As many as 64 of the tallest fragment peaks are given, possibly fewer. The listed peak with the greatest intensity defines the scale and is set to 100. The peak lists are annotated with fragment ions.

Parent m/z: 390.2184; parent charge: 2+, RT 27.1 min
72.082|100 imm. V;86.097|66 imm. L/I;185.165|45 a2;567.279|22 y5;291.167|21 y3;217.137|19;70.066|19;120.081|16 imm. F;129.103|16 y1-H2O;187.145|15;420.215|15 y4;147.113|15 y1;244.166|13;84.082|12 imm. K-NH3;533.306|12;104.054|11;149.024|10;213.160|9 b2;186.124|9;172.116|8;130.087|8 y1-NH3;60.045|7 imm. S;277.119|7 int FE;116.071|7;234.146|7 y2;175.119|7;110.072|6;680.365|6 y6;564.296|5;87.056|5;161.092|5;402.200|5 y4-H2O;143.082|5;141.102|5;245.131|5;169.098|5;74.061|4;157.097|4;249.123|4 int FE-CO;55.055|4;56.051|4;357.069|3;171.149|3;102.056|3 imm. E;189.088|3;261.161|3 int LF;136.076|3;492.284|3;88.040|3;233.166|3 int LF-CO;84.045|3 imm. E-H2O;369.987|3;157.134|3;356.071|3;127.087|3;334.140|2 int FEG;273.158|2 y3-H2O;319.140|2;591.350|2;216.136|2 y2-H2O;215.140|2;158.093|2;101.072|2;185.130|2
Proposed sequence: VLFEGSK - 99%
Mods: none | Calculated mass: 778.4225 Da | Mass error: -0.3 ppm | Share of listed intensity explained: 64% | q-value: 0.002 | Organism: Gibberella zeae | Precursor neutral mass: 778.422 Da

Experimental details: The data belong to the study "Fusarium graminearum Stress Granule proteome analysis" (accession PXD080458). Species sampled: Fusarium graminearum. The protein sample was treated with trypsin for digestion. Spectrometer: Q Exactive.